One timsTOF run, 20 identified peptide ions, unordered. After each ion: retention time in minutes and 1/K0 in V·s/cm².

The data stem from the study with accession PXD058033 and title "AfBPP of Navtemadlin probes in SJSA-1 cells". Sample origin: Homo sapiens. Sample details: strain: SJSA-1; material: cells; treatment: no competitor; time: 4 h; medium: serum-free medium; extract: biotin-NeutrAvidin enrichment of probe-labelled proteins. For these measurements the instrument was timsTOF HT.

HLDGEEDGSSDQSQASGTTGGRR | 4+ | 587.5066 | 2.9 min | 0.905
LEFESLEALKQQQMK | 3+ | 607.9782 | 13.3 min | 0.933
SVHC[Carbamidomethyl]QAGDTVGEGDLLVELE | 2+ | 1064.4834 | 16.2 min | 1.212
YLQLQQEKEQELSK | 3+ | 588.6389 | 7.6 min | 0.893
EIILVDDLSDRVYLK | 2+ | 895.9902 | 17.1 min | 1.215
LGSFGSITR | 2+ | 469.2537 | 8.1 min | 0.866
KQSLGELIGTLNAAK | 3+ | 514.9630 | 14.1 min | 0.904
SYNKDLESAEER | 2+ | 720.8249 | 4.8 min | 1.044
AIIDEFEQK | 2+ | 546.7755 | 9.9 min | 0.887
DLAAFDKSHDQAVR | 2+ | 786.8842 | 7.1 min | 1.087
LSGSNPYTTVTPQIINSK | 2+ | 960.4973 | 11.5 min | 1.223
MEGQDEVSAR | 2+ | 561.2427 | 3.9 min | 0.879
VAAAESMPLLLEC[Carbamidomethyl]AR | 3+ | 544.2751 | 15.9 min | 0.890
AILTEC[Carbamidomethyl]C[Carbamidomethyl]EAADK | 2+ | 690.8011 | 6.8 min | 1.002
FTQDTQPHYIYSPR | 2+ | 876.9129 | 7.8 min | 1.162
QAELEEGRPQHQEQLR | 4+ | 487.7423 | 4.6 min | 0.879
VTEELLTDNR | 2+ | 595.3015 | 7.8 min | 0.954
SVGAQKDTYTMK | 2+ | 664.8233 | 4.2 min | 0.983
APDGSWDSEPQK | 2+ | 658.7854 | 5.6 min | 0.955
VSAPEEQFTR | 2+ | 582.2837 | 7.0 min | 0.910